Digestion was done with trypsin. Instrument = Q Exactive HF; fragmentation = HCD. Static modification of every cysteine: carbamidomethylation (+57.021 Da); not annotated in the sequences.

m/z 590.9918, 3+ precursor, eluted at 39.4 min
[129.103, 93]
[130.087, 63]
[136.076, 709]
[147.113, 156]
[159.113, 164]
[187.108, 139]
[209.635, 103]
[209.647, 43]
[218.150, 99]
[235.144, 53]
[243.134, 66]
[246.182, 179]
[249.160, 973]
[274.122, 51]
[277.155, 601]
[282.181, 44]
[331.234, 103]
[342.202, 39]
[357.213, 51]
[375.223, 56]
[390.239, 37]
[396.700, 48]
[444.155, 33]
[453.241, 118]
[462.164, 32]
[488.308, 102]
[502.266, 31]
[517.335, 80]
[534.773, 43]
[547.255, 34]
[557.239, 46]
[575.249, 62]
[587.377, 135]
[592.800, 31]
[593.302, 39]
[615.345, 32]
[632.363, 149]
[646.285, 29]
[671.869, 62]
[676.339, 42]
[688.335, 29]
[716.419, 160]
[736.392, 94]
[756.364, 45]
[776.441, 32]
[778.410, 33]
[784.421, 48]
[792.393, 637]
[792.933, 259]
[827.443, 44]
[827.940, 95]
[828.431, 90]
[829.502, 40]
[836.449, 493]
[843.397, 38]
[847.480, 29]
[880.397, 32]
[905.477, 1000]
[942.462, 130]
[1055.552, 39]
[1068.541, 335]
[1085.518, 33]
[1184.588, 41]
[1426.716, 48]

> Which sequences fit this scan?
* VSLERQDNLEVLEVK (99%)

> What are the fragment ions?
129.103 y1-H2O, 130.087 y1-NH3, 147.113 y1, 159.113 a2, 187.108 b2, 246.182 y2, 282.181 b3-H2O, 342.202 internal-LEV, 357.213 y3-H2O, 375.223 y3, 488.308 y4, 587.377 y5, 592.800 b10^2+, 593.302 b10^2+ M+1, 671.869 y11^2+, 716.419 y6, 736.392 y12^2+, 784.421 y13-NH3^2+, 792.933 y13^2+, 827.443 y14-H2O^2+, 827.940 y14-NH3^2+, 829.502 y7, 836.449 y14^2+, 942.462 b8, 1055.552 b9, 1184.588 b10

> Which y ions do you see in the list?
y1, y2, y3, y4, y5, y6, y7, y11, y12, y13 and y14.